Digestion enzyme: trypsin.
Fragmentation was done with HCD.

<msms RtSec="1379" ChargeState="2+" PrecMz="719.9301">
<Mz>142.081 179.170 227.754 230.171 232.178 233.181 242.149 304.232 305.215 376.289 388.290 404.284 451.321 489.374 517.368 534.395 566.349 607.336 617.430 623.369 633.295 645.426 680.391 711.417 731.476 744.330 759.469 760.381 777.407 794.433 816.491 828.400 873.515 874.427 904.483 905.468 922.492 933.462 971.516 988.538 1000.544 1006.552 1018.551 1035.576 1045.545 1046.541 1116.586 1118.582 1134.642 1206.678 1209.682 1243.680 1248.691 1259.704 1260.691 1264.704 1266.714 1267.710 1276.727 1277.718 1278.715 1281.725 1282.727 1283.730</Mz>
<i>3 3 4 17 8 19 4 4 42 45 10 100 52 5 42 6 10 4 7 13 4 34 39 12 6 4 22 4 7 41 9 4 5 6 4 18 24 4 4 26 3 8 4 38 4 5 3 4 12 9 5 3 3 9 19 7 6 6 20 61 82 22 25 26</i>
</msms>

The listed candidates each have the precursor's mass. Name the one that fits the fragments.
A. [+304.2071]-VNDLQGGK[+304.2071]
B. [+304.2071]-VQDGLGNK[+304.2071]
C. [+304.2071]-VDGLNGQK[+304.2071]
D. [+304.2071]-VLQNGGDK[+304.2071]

Candidate D, [+304.2071]-VLQNGGDK[+304.2071]. Matched b and y ions per candidate: 4 for A, 4 for B, 4 for C and 14 for D.

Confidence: very strong
Peak annotations:
y1	451.321
y2	566.349
y3	623.369
y4	680.391
y5	794.433
y6	922.492
y7	1035.576
b1	404.284
b2	517.368
b3	645.426
b4	759.469
b5	816.491
b6	873.515
b7	988.538
y5-NH3	777.407
y6-H2O	904.483
y6-NH3	905.468
y7-NH3	1018.551
b7-NH3	971.516
a1	376.289
a2	489.374
a3	617.430
a4	731.476
prec-NH3++	711.417
int(LQ)	242.149
whole tag	305.215